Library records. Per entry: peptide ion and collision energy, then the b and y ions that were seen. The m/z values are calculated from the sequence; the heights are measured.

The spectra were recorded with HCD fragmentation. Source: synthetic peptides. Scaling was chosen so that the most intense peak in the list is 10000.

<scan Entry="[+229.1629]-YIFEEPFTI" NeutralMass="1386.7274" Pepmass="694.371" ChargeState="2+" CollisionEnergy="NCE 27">
<peak_mz>132.1019 233.1496 477.2708 506.3176 606.3134 653.3860 782.4286 911.4712 1155.5924</peak_mz>
<RelativeIntensity>300 3101 1500 600 200 700 1300 10000 2700</RelativeIntensity>
<assignment>"y1" "y2" "y4" "b2" "y5" "b3" "b4" "b5" "b7"</assignment>
</scan>

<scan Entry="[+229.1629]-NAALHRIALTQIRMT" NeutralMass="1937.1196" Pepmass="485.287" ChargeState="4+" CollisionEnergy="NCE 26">
<peak_mz>120.0655 251.1060 260.6492 298.1820 324.6785 335.8767 344.2131 359.5557 368.7188 375.2024 397.2504 407.2071 415.2502 430.9330 446.7693 447.2591 473.6192 484.9538 486.2874 503.3114 520.2912 538.8300 563.3475 595.3720 599.3714 601.8555 607.0277 645.8958 648.3497 670.3850 709.9251 726.9270 749.3975</peak_mz>
<RelativeIntensity>889 222 667 222 667 667 667 3555 444 1777 4666 2888 2888 5776 444 1111 2222 4443 5332 667 9331 5332 1777 10000 889 889 1555 3999 6221 3999 2444 1777 2444</RelativeIntensity>
<assignment>"y1" "y2" "y4++" "b6+++" "y5++" "b7+++" "b1" "b8+++" "b5++" "y6++" "b9+++" "y3" "b2" "b10+++" "b6++" "y11+++" "b11+++" "y12+++" "b3" "b7++" "y4" "b8++" "b13+++" "b9++" "b4" "y10++" "b14+++" "b10++" "y5" "y11++" "b11++" "y12++" "y6"</assignment>
</scan>

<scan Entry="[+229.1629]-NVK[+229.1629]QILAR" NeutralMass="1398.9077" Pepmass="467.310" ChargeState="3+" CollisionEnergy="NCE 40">
<peak_mz>175.1190 246.1561 344.2131 359.2401 400.7733 443.2816 464.8026 472.3242 479.3240 521.3447 528.8582 577.8867 600.3828 613.4053 928.5980 957.6407 1041.6821</peak_mz>
<RelativeIntensity>10000 800 2900 1100 5200 1600 9800 900 800 4600 1100 2200 1100 1600 200 100 100</RelativeIntensity>
<assignment>"y1" "y2" "b1" "y3" "b3++" "b2" "b4++" "y4" "y6++" "b5++" "y7++" "b6++" "y5" "b7++" "b4" "y6" "b5"</assignment>
</scan>

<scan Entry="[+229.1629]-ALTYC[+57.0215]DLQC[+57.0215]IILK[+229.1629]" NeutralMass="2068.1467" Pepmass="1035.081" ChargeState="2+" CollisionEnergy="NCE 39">
<peak_mz>301.2073 376.2757 414.2914 489.3598 515.3391 602.4438 678.4024 715.5280 838.4330 875.5586 953.4600 1003.6171 1066.5441 1116.7012 1194.6027 1231.7281 1354.6333 1391.7588 1467.7173 1554.8221 1580.8014 1655.8699</peak_mz>
<RelativeIntensity>7798 10000 5898 7002 5098 4399 2500 1600 1300 2200 6899 1100 2100 1600 1801 400 1300 400 700 300 500 200</RelativeIntensity>
<assignment>"b1" "y1" "b2" "y2" "b3" "y3" "b4" "y4" "b5" "y5" "b6" "y6" "b7" "y7" "b8" "y8" "b9" "y9" "b10" "y10" "b11" "y11"</assignment>
</scan>

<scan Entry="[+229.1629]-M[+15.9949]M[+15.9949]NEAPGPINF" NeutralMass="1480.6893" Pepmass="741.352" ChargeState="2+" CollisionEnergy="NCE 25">
<peak_mz>166.0863 280.1292 490.2660 547.2875 644.3402 715.3774 767.3265 838.3636 935.4164 992.4379 1202.5747</peak_mz>
<RelativeIntensity>100 1300 700 200 6299 300 1000 10000 100 1400 1100</RelativeIntensity>
<assignment>"y1" "y2" "y4" "y5" "y6" "y7" "b4" "b5" "b6" "b7" "b9"</assignment>
</scan>

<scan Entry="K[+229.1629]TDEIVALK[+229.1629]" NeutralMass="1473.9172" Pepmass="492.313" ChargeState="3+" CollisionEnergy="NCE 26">
<peak_mz>245.1835 280.7021 287.6735 330.2363 352.1948 376.2757 408.7369 458.2711 489.3598 493.7896 550.3317 560.3969 574.3398 659.4653 703.3824 816.4664 915.5349 986.5720</peak_mz>
<RelativeIntensity>300 200 600 600 500 6602 3799 4399 7598 3501 800 10000 700 2900 800 1600 300 200</RelativeIntensity>
<assignment>"y2++" "y3++" "b3++" "y4++" "b4++" "y1" "b5++" "b6++" "y2" "b7++" "b8++" "y3" "b3" "y4" "b4" "b5" "b6" "b7"</assignment>
</scan>

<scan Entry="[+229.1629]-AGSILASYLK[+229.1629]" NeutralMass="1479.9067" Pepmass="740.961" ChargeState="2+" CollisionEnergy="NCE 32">
<peak_mz>301.2073 358.2288 376.2757 445.2608 489.3598 558.3448 652.4232 671.4290 739.4551 742.4661 810.4922 829.4981 923.5764 992.5614 1036.6604 1105.6455 1123.6924 1180.7139</peak_mz>
<RelativeIntensity>5601 2300 10000 6802 5098 9102 4199 9702 8599 7598 9600 4900 8999 3999 2600 5200 2400 5200</RelativeIntensity>
<assignment>"b1" "b2" "y1" "b3" "y2" "b4" "y3" "b5" "y4" "b6" "y5" "b7" "y6" "b8" "y7" "b9" "y8" "y9"</assignment>
</scan>

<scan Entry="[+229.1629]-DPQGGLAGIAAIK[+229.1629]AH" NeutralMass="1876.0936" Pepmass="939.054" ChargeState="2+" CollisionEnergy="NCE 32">
<peak_mz>156.0768 227.1139 345.1971 442.2499 570.3085 584.3718 627.3300 684.3514 697.4558 766.9592 768.4929 797.4355 826.0008 839.5300 861.5193 868.4726 925.4941 952.6141 1009.6356 1038.5781 1080.6727 1109.6152 1180.6523 1193.7567 1250.7782 1293.7365 1307.7997 1532.9110</peak_mz>
<RelativeIntensity>2500 500 10000 300 1200 2200 700 1000 1300 4199 1500 1801 8198 2300 8999 1100 900 600 1600 1500 1700 1200 1300 400 400 1100 1500 3301</RelativeIntensity>
<assignment>"y1" "y2" "b1" "b2" "b3" "y3" "b4" "b5" "y4" "y14++" "y5" "b6" "b13++" "y6" "b14++" "b7" "b8" "y7" "y8" "b9" "y9" "b10" "b11" "y10" "y11" "b12" "y12" "y14"</assignment>
</scan>

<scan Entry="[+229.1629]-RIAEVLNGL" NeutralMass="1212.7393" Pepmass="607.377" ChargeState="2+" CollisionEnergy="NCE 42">
<peak_mz>132.1019 189.1234 303.1663 350.2212 386.2713 399.7554 456.2974 513.3189 541.8296 570.3925 699.4351 798.5035 911.5876 1025.6305</peak_mz>
<RelativeIntensity>1200 1600 300 10000 1700 2900 1801 1700 500 400 3899 1801 500 300</RelativeIntensity>
<assignment>"y1" "y2" "y3" "b4++" "b1" "b5++" "b6++" "b7++" "b8++" "b3" "b4" "b5" "b6" "b7"</assignment>
</scan>

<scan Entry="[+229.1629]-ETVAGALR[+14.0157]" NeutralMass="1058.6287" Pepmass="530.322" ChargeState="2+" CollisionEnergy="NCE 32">
<peak_mz>189.1346 302.2187 359.2128 430.2773 460.2605 501.3144 559.3289 600.3828 630.3660 687.3875 701.4304 758.4246 871.5087</peak_mz>
<RelativeIntensity>10000 300 3201 700 1801 1600 1801 1600 1899 3201 4399 9600 6201</RelativeIntensity>
<assignment>"y1" "y2" "b1" "y4" "b2" "y5" "b3" "y6" "b4" "b5" "y7" "b6" "b7"</assignment>
</scan>